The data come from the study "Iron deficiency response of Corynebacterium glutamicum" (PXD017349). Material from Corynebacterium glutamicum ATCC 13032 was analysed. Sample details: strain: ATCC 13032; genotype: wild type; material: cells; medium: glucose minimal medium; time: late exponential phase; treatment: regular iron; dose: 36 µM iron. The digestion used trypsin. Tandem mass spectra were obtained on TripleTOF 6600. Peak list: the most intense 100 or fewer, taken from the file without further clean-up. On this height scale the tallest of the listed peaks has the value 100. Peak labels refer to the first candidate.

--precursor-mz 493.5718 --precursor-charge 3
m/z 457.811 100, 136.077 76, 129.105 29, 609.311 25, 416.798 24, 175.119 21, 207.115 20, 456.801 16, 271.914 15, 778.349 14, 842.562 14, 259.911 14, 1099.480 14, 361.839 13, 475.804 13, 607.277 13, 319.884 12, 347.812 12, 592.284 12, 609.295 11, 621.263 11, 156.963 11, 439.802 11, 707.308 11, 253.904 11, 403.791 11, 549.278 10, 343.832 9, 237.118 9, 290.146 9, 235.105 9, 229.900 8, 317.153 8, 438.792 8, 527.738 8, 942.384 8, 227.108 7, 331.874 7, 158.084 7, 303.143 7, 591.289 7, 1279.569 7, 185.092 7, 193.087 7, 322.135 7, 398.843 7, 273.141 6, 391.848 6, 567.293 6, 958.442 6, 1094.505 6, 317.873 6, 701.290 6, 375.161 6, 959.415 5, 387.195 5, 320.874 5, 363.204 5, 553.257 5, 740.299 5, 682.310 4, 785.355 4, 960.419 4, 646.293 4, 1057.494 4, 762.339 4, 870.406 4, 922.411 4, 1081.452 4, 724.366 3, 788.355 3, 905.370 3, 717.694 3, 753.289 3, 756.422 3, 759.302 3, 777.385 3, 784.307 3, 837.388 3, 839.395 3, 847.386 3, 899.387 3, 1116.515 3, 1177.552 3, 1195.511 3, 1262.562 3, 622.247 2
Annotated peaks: 136.077 -> Y immonium, 175.119 -> y_1, 290.146 -> y_2, 363.204 -> b_3, 592.284 -> y_4-NH3, 609.311 -> y_4, 707.308 -> y_5-NH3, 778.349 -> y_6-NH3, 870.406 -> b_8, 958.442 -> y_7, 1099.480 -> y_9-NH3, 1116.515 -> y_9, 1262.562 -> y_10-NH3, 1279.569 -> y_10
Proposed peptides:
* KAYGTYADYRDR	confident
Calculated monoisotopic mass: 1477.6950 Da
Matched intensity: 24%
Bonds covered: 6 of 11
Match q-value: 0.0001
Source protein: Late embryogenesis abundant protein (Cgl0033, Q8NUA6)
Residues: 18-29
Taxon: Corynebacterium glutamicum
Residues whose order the peaks leave open: K1-A2, G4-T5, Y6-D8, Y9-R10